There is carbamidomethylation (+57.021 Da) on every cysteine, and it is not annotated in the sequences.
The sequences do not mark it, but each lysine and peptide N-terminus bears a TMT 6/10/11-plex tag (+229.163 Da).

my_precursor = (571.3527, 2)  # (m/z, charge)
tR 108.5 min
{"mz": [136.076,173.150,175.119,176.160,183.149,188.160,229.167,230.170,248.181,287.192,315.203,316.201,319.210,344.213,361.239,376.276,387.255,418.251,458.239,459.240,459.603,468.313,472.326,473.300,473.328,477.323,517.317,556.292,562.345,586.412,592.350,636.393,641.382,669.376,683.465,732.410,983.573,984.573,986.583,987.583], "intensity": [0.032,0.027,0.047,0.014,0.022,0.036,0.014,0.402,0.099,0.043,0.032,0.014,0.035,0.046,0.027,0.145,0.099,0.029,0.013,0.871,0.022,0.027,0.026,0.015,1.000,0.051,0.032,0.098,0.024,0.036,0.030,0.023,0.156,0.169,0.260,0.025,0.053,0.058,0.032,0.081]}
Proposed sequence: GGDPIPK
Confidence in the match: confident
Next best: none
Modifications: only the fixed ones
Elemental formula: C46[13C]8H90N10[15N]2O14
Monoisotopic mass: 1140.6909 Da
Mass error: -0.0 ppm
Explained intensity: 76%
Bonds covered: 6 of 6
Order not shown by the fragments: none
Identified fragments:
whole tag	230.170
b1	287.192
b2	344.213
y1	376.276
b3	459.240
y2	473.328
b4	556.292
precursor-18^2	562.345
y3	586.412
a5	641.382
b5	669.376
y4	683.465

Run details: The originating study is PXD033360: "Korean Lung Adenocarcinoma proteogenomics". The sample comes from Homo sapiens. Experimental condition: material: lung tissue; clinical group: never-smoker lung adenocarcinoma without EGFR or ALK alteration; extract: tryptic peptides, high-pH reversed-phase fraction, global proteome; fraction: 14. The digestion used trypsin. The spectra come from Q Exactive, and fragmentation was by HCD.